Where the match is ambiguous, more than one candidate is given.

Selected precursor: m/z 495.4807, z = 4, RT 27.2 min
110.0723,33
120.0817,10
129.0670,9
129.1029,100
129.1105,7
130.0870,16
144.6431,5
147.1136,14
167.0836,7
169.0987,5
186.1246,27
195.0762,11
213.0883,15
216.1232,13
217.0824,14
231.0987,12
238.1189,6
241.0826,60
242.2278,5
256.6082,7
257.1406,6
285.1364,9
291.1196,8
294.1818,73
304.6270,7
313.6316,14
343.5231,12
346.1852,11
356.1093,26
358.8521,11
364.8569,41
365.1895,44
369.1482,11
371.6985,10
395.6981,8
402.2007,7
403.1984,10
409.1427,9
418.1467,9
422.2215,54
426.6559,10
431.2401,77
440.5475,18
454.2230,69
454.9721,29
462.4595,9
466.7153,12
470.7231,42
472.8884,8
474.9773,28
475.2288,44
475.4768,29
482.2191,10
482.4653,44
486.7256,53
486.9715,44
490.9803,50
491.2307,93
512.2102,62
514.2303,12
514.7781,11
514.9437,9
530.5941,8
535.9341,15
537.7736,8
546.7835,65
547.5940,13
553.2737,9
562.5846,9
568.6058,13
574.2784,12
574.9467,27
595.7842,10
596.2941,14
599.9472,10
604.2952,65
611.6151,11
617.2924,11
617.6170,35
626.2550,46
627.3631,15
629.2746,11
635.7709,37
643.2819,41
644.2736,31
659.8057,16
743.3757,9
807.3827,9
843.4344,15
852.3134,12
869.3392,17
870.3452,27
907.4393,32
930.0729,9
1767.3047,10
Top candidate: EEDRNQDGKTDM[Oxidation]LHFK (prob. 0.99)
Molecular formula: C81H127N25O31S | Monoisotopic mass: 1977.8851 Da | Error: +4.4 ppm | Bond coverage: 11 of 15 | Taxon: Homo sapiens | Observed mass: 1977.894 Da | Order not fixed by the main ion series: R4-N5, G8-K9, T10-D11, M12-L13
Ions assigned: 110.0723 is H immonium, 120.0817 is F immonium, 129.1029 is y1-H2O, 130.0870 is y1-NH3, 147.1136 is y1, 186.1246 is int. GK, 216.1232 is y3 2+, 217.0824 is int. TD, 231.0987 is a2, 241.0826 is b2-H2O, 256.6082 is b4-H2O 2+, 257.1406 is int. HF-CO, 285.1364 is int. HF, 294.1818 is y2, 313.6316 is b5-H2O 2+, 346.1852 is y5 2+, 356.1093 is b3-H2O, 364.8569 is y9 3+, 365.1895 is y9 3+ M+1, 402.2007 is y13 4+, 403.1984 is y10 3+, 422.2215 is y7-CH4SO 2+, 431.2401 is y3, 454.2230 is y7 2+, 490.9803 is parent-H2O 4+, 491.2307 is parent-NH3 4+, 512.2102 is b4-H2O, 535.9341 is y13 3+, 537.7736 is y9-H2O 2+, 546.7835 is y9 2+, 562.5846 is b14 3+, 574.2784 is y14 3+, 595.7842 is y10-NH3 2+, 604.2952 is y10 2+, 617.2924 is y15 3+, 626.2550 is b5-H2O, 627.3631 is y5-CH4SO, 635.7709 is b11-H2O 2+, 644.2736 is b5, 659.8057 is y11-NH3 2+, 843.4344 is y7-CH4SO, 869.3392 is b7-H2O, 907.4393 is y7

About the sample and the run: The sample was obtained from Homo sapiens. Proteins were subjected to digestion with trypsin. Precursors were fragmented using HCD.